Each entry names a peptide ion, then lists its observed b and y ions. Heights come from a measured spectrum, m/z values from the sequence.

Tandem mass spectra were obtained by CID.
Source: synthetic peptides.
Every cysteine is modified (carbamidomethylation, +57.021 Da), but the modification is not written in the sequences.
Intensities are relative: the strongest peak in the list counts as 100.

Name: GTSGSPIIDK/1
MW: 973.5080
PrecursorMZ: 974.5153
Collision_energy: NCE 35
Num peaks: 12
375.224 20 y3
390.162 3 b5
487.215 3 b6
488.308 3 y4
585.361 100 y5
600.299 13 b7
672.393 9 y6
713.383 20 b8
729.414 17 y7
816.446 28 y8
828.410 27 b9
917.494 2 y9

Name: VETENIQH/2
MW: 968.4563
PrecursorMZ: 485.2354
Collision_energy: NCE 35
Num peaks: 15
156.077 3 y1
229.118 40 b2
284.135 4 y2
330.166 5 b3
371.180 10 y6++
397.219 5 y3
435.701 3 y7++
459.209 4 b4
511.262 10 y4
573.251 2 b5
640.305 10 y5
686.336 2 b6
741.353 100 y6
814.394 2 b7
870.395 3 y7

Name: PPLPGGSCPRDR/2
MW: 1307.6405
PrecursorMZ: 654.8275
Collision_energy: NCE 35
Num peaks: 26
195.113 2 b2
290.146 6 y2
308.197 12 b3
405.250 4 b4
424.196 1 y7++
446.247 1 y3
452.706 2 y8++
462.271 5 b5
501.233 22 y9++
510.258 3 b10++
519.293 3 b6
543.300 5 y4
557.775 25 y10++
567.772 28 b11++
606.325 48 b7
703.330 2 y5
766.355 4 b8
790.362 3 y6
847.384 15 y7
863.408 2 b9
904.405 2 y8
1001.458 11 y9
1019.509 7 b10
1114.542 2 y10
1134.536 100 b11
1211.595 1 y11